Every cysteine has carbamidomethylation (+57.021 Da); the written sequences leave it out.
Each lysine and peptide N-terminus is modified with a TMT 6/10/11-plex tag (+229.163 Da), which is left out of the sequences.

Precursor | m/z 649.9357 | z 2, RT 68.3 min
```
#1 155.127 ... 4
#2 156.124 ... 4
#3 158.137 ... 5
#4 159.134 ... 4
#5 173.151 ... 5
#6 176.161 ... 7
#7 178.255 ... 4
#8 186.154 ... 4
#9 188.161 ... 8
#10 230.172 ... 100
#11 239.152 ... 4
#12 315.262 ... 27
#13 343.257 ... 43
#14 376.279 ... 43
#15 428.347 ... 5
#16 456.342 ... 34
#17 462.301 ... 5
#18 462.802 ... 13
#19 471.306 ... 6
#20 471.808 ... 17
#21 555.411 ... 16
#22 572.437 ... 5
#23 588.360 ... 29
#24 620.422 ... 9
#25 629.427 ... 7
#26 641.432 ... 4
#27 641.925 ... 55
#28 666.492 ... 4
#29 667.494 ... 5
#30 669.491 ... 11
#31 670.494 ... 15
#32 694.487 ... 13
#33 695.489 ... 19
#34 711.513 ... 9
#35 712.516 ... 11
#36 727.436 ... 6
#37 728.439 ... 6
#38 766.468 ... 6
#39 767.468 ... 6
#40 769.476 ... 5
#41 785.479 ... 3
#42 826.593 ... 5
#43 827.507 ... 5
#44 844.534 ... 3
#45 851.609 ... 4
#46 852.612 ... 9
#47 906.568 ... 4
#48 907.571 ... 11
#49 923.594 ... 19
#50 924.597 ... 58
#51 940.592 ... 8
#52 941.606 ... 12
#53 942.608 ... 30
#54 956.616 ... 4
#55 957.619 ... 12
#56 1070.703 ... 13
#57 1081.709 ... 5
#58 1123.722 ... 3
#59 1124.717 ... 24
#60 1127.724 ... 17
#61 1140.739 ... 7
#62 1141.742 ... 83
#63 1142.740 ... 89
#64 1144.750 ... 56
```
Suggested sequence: IIVRPDK
Reliability: 95%
Alternatives: nothing close
Modifications: only the fixed ones
Molecular formula: C54[13C]8H109N13[15N]2O14
Mass error: +6.2 ppm
Bonds covered: 5 of 6
Source protein: Ribonuclease Y (rny, Q24W62)
Measured neutral mass: 1297.857 Da
Order not fixed by the main ion series: P5-D6
Fragment matches:
376.279  y1
588.360  y3
956.616  y6
343.257  b1
456.342  b2
555.411  b3
711.513  b4
923.594  b6
462.301  b6++
727.436  y4-NH3
694.487  b4-NH3
906.568  b6-NH3
315.262  a1
428.347  a2
230.172  intact tag

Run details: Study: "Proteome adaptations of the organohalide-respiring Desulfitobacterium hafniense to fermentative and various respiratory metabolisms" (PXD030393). The sample originates from Desulfitobacterium hafniense DCB-2. Sample details: strain: DCB-2; material: cells; extract: OFF-Gel peptide fraction; fraction: 12. Protein digestion was performed with trypsin. Run on Orbitrap Fusion Lumos, fragmented with HCD.